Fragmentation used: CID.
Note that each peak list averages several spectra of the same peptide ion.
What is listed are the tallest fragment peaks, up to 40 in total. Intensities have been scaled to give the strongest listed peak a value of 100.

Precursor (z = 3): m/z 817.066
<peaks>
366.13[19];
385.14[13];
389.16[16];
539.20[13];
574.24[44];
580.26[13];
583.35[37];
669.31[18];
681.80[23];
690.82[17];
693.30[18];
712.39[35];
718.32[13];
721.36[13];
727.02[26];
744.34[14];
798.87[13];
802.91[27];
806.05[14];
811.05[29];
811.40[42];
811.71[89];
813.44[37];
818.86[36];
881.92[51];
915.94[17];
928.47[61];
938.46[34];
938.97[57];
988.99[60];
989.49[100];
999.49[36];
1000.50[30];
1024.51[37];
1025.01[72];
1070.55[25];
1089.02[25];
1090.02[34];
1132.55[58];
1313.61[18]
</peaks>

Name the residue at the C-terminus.
Lysine, K.

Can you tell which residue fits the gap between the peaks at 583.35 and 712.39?
The distance between the peaks is 129.04, which fits the residue mass of glutamate (E), 129.04.

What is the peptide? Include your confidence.
- ANSEATLGTYKGDAAADTESLHVK - 0.99

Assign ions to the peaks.
389.16 [int SEAT]; 574.24 [b6]; 583.35 [y5]; 669.31 [b7-H2O]; 681.80 [b14-NH3^2+]; 712.39 [y6]; 721.36 [y14^2+]; 744.34 [b8]; 802.91 [y15^2+]; 811.05 [parent-H2O^3+]; 813.44 [y7]; 818.86 [b17^2+]; 881.92 [y17^2+]; 928.47 [y8]; 938.46 [y18^2+]; 938.97 [y18^2+ M+1]; 988.99 [y19^2+]; 989.49 [y19^2+ M+1]; 999.49 [y9]; 1000.50 [y9 M+1]; 1024.51 [y20^2+]; 1025.01 [y20^2+ M+1]; 1070.55 [y10]; 1089.02 [y21^2+]; 1132.55 [y22^2+]; 1313.61 [y13]

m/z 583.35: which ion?
The peak at m/z 583.35 is y5: the last 5 residues (SLHVK), charge 1+.

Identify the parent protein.
Fructose-bisphosphate aldolase, cytoplasmic isozyme (P08440), residues 328 to 351.